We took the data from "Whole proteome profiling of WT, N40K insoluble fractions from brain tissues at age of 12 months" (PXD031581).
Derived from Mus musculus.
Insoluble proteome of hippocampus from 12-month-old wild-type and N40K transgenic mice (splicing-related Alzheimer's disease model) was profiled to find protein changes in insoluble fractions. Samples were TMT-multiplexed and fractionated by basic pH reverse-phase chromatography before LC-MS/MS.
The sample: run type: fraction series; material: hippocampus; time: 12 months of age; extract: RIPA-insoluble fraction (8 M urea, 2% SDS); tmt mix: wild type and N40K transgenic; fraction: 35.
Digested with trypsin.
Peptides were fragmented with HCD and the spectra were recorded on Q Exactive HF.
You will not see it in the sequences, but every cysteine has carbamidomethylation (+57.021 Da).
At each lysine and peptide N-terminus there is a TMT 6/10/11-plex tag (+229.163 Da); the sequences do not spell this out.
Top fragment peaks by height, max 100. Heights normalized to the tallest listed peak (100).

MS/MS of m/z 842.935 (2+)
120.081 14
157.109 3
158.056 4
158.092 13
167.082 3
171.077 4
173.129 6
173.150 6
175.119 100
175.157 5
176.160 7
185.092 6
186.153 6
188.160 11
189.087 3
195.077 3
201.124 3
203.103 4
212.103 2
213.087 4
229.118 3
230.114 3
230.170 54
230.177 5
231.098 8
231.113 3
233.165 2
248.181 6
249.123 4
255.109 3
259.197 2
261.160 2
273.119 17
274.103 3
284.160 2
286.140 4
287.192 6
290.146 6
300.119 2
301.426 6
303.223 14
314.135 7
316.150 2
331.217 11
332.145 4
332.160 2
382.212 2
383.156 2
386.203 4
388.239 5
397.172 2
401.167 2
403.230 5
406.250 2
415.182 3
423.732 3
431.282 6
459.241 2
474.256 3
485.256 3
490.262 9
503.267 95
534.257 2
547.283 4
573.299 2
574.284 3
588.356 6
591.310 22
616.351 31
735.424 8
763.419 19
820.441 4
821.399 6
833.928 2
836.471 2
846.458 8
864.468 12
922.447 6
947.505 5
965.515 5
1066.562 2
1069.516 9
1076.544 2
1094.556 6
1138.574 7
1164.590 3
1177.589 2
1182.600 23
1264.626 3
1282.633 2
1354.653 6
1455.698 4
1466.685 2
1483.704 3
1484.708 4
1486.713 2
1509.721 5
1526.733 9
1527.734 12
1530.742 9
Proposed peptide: TGDIFTTETSIDR (99%)
Modifications: only the fixed ones
Chemical formula: C69[13C]4H118N17[15N]O27
Theoretical neutral mass: 1683.8518 Da
Intensity explained: 77%
Backbone bonds with an ion: 12 of 12
Neutral mass: 1683.855 Da
Stretches of unproven order: none
Identified fragments:
120.081,F immonium
157.109,y1-H2O
158.092,y1-NH3
171.077,internal-TS-H2O
173.129,internal-SI-CO
175.119,y1
185.092,internal-TT-H2O
189.087,internal-TS
201.124,internal-SI
203.103,internal-TT
213.087,internal-TE-H2O
229.118,internal-DI
230.170,whole tag
231.098,internal-TE
231.113,internal-FT-H2O
233.165,internal-IF-CO
249.123,internal-FT
261.160,internal-IF
273.119,y2-NH3
286.140,internal-GDI
290.146,y2
303.223,a1
314.135,internal-TTE-H2O
316.150,internal-SID
331.217,b1
332.145,internal-TTE
386.203,y3-NH3
388.239,b2
403.230,y3
485.256,b3-H2O
490.262,y4
503.267,b3
573.299,y5-H2O
574.284,y5-NH3
588.356,a4
591.310,y5
616.351,b4
735.424,a5
763.419,b5
821.399,y7
833.928,precursor-H2O 2+
836.471,a6
846.458,b6-H2O
864.468,b6
922.447,y8
947.505,b7-H2O
965.515,b7
1066.562,a8
1069.516,y9
1076.544,b8-H2O
1094.556,b8
1164.590,y10-H2O
1177.589,b9-H2O
1182.600,y10
1264.626,b10-H2O
1282.633,b10
1354.653,y12